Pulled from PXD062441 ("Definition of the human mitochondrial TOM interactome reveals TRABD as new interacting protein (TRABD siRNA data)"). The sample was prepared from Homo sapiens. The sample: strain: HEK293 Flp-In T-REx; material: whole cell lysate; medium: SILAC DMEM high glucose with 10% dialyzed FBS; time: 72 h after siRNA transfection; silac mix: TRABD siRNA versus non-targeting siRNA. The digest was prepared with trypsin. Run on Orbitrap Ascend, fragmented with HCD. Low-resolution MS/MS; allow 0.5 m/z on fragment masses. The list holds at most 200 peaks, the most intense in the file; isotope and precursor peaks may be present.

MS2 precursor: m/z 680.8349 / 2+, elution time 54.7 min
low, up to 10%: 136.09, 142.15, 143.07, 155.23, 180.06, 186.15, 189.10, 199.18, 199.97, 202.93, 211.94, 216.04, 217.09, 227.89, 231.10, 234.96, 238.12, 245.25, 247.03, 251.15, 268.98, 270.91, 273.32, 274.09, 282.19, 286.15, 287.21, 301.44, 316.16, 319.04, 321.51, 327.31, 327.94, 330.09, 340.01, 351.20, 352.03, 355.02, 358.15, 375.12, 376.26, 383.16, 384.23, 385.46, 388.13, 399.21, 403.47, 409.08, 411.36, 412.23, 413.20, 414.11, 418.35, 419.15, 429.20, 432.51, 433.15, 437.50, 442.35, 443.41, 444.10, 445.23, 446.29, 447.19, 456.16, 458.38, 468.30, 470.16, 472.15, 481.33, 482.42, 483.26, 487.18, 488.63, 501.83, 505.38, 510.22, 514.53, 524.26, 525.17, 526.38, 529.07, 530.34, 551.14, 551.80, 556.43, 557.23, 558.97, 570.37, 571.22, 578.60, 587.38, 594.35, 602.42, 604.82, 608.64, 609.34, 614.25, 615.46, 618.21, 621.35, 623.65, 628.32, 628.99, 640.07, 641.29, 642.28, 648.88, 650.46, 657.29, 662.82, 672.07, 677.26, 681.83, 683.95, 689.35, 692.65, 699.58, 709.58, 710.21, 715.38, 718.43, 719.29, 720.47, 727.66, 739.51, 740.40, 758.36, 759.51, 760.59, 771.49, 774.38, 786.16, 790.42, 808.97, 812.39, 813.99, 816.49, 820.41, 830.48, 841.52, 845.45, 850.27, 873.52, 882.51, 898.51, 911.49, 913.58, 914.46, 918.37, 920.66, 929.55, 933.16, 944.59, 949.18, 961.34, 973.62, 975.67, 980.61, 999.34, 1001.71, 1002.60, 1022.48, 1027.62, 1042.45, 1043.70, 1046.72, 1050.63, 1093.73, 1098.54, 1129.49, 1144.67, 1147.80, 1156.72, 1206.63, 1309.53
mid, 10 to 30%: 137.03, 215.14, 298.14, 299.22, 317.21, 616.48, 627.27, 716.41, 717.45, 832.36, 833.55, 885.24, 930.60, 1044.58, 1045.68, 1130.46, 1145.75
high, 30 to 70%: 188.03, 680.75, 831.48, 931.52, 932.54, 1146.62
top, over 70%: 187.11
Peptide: TEEGLGFNIMGGK[+8.0142]
How sure: about even, 55%
Not ruled out: KGDEVDGVDEVAK (less likely, 10%)
Observed mass: 1359.655 Da
Peak labels for the leading candidate: y8 at 831.48, y8 13C at 832.36, b7-H2O at 716.41, y11 at 1130.46, y6 at 627.27, y1-H2O at 137.03, p-H2O++ at 672.07, y4-NH3 at 383.16, y1 at 155.23, b6 at 587.38, a2 at 202.93, b2 at 231.10, y7 at 774.38, b9 at 961.34